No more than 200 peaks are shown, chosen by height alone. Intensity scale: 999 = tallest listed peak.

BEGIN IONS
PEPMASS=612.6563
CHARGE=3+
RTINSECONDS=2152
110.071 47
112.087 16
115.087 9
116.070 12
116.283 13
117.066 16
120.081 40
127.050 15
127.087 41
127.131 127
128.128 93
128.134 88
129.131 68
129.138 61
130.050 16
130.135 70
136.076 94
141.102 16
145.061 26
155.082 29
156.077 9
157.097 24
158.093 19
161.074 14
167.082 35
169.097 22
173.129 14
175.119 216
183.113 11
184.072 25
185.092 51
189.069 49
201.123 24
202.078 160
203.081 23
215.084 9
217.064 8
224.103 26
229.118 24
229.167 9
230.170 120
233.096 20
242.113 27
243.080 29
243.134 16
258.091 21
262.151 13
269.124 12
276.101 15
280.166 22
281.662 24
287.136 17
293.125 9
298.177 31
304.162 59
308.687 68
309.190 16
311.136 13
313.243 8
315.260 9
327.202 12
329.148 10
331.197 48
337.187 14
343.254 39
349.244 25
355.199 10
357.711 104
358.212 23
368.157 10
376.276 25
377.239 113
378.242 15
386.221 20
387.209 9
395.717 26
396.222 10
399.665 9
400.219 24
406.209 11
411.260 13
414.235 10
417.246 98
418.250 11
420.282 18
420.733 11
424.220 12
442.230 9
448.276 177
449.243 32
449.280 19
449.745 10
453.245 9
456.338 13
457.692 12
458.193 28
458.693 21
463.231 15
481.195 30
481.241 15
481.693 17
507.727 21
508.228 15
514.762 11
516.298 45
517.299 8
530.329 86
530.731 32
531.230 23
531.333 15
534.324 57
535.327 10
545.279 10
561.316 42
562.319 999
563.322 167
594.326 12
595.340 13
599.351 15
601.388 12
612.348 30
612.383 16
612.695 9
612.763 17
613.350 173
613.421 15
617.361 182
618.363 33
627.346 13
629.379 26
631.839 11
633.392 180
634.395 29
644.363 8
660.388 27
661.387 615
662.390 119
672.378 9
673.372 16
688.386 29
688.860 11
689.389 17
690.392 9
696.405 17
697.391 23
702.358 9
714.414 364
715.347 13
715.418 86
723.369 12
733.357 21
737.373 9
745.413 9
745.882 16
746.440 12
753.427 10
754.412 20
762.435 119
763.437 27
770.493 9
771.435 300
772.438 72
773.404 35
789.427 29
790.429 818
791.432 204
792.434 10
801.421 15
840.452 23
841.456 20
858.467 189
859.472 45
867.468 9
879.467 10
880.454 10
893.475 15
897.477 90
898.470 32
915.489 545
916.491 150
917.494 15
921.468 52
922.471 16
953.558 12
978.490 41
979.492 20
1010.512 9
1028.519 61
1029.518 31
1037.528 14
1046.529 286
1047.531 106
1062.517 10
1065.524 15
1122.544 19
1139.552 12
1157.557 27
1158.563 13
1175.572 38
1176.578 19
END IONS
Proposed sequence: [TMT6plex]-FANVEMGSGPSLLER (confidence 0.99)
Elemental formula: C77[13C]4H131N20[15N]O25S | Mass error: +1.1 ppm | Backbone bonds with an ion: 14 of 14 | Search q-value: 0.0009 | From protein: Efflux RND transporter permease subunit (EU348_15835, A0A411DQD1) | Residues: 796-810 | Peptide ends: one end was not made by the enzyme | Residues whose order the peaks leave open: none
Peaks accounted for: 562.32 b(3) | 790.43 b(5) | 661.39 b(4) | 915.49 y(9) | 714.41 y(6) | 771.44 y(7) | 1046.53 y(10) | 175.12 y(1) | 791.43 b(5) iso1 | 858.47 y(8) | 617.36 y(5) | 633.39 a(4) | 448.28 b(2) | 563.32 b(3) iso1 | 916.49 y(9) iso1 | 127.13 reporter | 230.17 intact tag | 662.39 b(4) iso1 | 762.44 a(5) | 377.24 b(1) | 1047.53 y(10) iso1 | 357.71 y(6)²⁺ | 417.25 y(3) | 128.13 reporter | 897.48 y(9)-H2O | 128.13 reporter | 530.33 y(4) | 715.42 y(6) iso1 | 772.44 y(7) iso1 | 130.14 reporter | 129.13 reporter | 129.14 reporter | 1028.52 y(10)-H2O | 304.16 y(2) | 534.32 a(3) | 921.47 b(6) | 185.09 PS internal | 189.07 MG internal | 859.47 y(8) iso1 | 127.09 GP-CO internal | 978.49 b(7) | 120.08 immonium F | 1175.57 y(11) | 773.40 b(5)-NH3 | 167.08 PS-H2O internal | 618.36 y(5) iso1 | 449.24 y(9)-H2O²⁺ | 1029.52 y(10)-H2O iso1 | 298.18 PSL internal | 634.40 a(4) iso1 | 155.08 GP internal | 242.11 SGP internal | 763.44 a(5) iso1 | 1157.56 y(11)-H2O | 145.06 GS internal | 224.10 SGP-H2O internal | 349.24 a(1) | 157.10 PS-CO internal | 201.12 SL internal | 400.22 y(3)-NH3 | 229.12 VE internal | 697.39 y(6)-NH3 | 358.21 y(6)²⁺ iso1 | 840.45 y(8)-H2O | 280.17 PSL-H2O internal | 258.09 MGS-H2O internal | 754.41 y(7)-NH3 | 386.22 y(7)²⁺ | 979.49 b(7) iso1 | 841.46 y(8)-H2O iso1 | 1122.54 b(9) | 158.09 y(1)-NH3 | 449.28 b(2) iso1 | 1176.58 y(11) iso1 | 420.28 a(2) | 287.14 y(2)-NH3 | 696.41 y(6)-H2O | 112.09 immonium R-NH3 | 922.47 b(6) iso1 | 117.07 GS-CO internal | 243.13 LE internal | 531.33 y(4) iso1 | 599.35 y(5)-H2O | 276.10 MGS internal | 127.05 GS-H2O internal | 917.49 y(9) iso2 | 893.48 a(6) | 1065.52 b(8) | 378.24 b(1) iso1 | 1037.53 a(8) | 173.13 SL-CO internal | 161.07 MG-CO internal | 1158.56 y(11)-H2O iso1 | 411.26 PSLL internal | 418.25 y(3) iso1 | 420.73 y(8)-H2O²⁺ | 514.76 y(10)-H2O²⁺ | 183.11 SL-H2O internal | 355.20 GPSL internal | 792.43 b(5) iso2 | 329.15 SGPS internal | 535.33 a(3) iso1 | 753.43 y(7)-H2O | 449.75 y(9)-H2O²⁺ iso1 | 644.36 b(4)-NH3

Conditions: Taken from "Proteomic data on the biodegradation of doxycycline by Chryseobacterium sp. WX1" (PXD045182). The sample derives from Chryseobacterium sp. P567. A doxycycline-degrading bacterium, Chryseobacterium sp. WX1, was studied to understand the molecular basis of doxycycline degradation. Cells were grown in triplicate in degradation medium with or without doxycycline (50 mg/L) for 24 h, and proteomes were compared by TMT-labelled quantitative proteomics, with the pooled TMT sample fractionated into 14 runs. Digestion was done with trypsin. The instrument was Orbitrap Exploris 480, and the fragmentation method was HCD.